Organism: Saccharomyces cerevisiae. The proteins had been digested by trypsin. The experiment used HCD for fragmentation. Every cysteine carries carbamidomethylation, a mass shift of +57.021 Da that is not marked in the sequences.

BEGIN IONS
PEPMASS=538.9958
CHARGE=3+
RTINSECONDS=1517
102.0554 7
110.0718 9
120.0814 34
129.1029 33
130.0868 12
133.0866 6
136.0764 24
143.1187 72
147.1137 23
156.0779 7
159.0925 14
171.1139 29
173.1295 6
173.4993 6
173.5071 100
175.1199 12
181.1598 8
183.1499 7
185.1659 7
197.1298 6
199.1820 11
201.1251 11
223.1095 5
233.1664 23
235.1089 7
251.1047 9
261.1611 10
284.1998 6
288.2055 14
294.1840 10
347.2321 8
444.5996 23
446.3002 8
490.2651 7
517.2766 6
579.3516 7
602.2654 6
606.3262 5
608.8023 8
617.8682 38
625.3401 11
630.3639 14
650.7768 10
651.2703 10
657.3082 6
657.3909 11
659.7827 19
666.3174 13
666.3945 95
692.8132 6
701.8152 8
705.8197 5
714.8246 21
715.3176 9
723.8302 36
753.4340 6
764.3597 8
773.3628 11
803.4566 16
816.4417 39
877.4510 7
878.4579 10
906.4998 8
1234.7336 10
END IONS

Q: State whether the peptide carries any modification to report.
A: No modification to report.

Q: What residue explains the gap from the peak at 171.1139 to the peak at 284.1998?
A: The peaks are 113.0859 apart, matching leucine or isoleucine (L/I) with residue mass 113.0841.

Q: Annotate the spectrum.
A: y1 (147.1137), y2 (294.1840), y5 (625.3401), y6 (753.4340), y11 (1234.7336), y11++ (617.8682), y12++ (666.3945), y12+++ (444.5996), b2 (171.1139), b3 (284.1998), y1-H2O (129.1029), y1-NH3 (130.0868), y12-H2O++ (657.3909), b12-NH3++ (579.3516), a2 (143.1187), F immonium (120.0814)

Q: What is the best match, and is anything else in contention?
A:
1. GLIPPGTLLKPSFFK 99%